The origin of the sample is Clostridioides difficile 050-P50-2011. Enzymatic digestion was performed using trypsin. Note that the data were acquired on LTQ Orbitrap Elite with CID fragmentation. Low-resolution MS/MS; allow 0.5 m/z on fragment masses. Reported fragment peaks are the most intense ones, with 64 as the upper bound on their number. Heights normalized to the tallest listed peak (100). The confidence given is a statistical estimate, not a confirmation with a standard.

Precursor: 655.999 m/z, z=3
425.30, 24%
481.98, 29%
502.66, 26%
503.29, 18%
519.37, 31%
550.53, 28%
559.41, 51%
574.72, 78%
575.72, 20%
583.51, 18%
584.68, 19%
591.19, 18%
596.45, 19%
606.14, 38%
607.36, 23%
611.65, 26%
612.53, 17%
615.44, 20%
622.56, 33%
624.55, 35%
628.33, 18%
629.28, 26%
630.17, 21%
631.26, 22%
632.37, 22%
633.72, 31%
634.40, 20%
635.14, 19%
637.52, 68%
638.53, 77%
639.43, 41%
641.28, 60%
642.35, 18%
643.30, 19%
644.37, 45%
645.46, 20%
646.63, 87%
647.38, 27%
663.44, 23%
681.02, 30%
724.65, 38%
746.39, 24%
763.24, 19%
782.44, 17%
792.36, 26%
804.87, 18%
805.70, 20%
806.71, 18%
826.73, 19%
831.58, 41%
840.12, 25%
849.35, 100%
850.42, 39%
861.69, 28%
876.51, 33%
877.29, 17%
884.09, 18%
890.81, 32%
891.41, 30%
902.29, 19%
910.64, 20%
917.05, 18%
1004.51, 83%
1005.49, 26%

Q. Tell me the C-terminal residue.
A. Lysine [K].

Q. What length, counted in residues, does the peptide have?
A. The peptide has 17 residues.

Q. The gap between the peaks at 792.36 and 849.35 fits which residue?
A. With a residue mass of 57.02, glycine (G) matches the gap of 56.99.

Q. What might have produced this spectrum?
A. LKDEEEFLIGEGSPQFK
Confidence: 99%
Lower-ranked matches: none

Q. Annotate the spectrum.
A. 519.37: y4, 606.14: y5, 663.44: y6, 792.36: y7, 849.35: y8, 425.30: y8^2, 481.98: y9^2, 805.70: y14^2, 615.44: b5, 891.41: b7, 1004.51: b8, 502.66: b8^2, 559.41: b9^2, 681.02: b12^2, 724.65: b13^2, 910.64: b16^2, 850.42: y8+i, 1005.49: b8+i

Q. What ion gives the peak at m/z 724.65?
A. m/z 724.65 is due to b13^2, that is, the first 13 residues (LKDEEEFLIGEGS), charge 2+.